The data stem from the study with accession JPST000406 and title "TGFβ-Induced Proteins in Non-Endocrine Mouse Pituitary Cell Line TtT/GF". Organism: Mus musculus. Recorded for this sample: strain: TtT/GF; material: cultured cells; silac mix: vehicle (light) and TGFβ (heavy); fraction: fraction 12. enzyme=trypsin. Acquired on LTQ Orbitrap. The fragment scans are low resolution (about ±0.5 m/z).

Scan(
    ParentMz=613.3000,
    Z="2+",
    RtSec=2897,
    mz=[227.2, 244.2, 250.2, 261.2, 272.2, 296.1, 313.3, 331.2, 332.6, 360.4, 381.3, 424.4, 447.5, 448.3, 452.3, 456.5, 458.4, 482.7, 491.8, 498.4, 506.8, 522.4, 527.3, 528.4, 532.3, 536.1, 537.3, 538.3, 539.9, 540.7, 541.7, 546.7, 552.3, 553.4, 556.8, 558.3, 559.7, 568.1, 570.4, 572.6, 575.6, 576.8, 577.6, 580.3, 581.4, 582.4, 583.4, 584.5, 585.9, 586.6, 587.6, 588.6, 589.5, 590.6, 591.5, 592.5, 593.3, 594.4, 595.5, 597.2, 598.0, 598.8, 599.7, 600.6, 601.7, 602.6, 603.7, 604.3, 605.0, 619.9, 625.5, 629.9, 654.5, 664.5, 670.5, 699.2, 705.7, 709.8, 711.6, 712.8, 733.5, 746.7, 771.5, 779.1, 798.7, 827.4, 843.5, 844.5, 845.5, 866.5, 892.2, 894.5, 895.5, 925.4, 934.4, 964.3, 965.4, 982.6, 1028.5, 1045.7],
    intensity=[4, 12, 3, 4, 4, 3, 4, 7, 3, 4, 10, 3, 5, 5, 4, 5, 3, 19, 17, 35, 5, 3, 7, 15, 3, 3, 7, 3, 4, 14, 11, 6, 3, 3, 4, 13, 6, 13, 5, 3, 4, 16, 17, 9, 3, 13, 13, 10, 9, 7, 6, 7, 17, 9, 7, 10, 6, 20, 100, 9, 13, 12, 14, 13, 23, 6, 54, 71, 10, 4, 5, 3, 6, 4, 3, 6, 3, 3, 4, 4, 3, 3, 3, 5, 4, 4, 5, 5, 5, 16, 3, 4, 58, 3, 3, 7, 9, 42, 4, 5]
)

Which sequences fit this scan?
DQSPSQMASLR[Label:13C(6)]
Assignment confidence: secure

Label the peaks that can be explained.
y3: 381.3
y4: 452.3
y5: 583.4
y6: 711.6
y8: 895.5
y9: 982.6
y9(2+): 491.8
b2: 244.2
b3: 331.2
y9-17: 965.4
b2-17: 227.2
b3-18: 313.3
b8-18: 827.4
b10-17: 1028.5
precursor-18(2+): 604.3

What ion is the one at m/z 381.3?
m/z 381.3 represents y3, namely the last 3 residues (SLR), charge 1+.

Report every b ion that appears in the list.
b2 and b3.

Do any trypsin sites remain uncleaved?
None present.

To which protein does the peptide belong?
Heme oxygenase 1 (Hmox1, P14901), residues 227 to 237.